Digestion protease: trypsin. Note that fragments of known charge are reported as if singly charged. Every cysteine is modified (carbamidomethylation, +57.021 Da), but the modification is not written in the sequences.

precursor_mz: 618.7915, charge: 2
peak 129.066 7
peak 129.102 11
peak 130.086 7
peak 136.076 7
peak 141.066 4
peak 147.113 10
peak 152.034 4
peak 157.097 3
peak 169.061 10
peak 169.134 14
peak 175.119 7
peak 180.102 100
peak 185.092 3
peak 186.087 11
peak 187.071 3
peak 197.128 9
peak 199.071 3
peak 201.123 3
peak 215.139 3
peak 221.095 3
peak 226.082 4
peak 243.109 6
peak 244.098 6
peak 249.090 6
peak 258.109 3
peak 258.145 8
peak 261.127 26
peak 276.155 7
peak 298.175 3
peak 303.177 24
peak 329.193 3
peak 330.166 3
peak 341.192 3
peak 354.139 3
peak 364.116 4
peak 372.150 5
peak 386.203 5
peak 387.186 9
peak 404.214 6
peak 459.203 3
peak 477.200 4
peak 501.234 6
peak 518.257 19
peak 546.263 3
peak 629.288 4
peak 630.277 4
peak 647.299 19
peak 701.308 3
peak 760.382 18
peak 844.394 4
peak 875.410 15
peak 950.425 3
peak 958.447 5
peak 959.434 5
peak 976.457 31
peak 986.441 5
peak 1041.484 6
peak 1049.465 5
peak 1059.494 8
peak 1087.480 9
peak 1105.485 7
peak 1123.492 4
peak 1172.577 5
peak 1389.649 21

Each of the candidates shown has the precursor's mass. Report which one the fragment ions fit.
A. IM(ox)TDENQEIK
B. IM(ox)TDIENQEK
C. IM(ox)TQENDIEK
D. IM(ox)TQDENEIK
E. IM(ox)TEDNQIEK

B, sequence IM(ox)TDIENQEK.

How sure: high
Annotated peaks: 129.10 (y1-H2O), 130.09 (y1-NH3), 147.11 (y1), 197.13 (b2-CH4SO), 258.15 (y2-H2O), 261.13 (b2), 276.16 (y2), 298.18 (b3-CH4SO), 330.17 (int TDI), 354.14 (int ENQ-H2O), 364.12 (int M(ox)TD), 372.15 (int ENQ), 386.20 (y3-H2O), 387.19 (y3-NH3), 404.21 (y3), 477.20 (b4), 501.23 (y4-NH3), 518.26 (y4), 629.29 (y5-H2O), 630.28 (y5-NH3), 647.30 (y5), 760.38 (y6), 875.41 (y7), 958.45 (y8-H2O), 959.43 (y8-NH3), 976.46 (y8), 1059.49 (y9-CH4SO), 1105.49 (y9-H2O), 1123.49 (y9)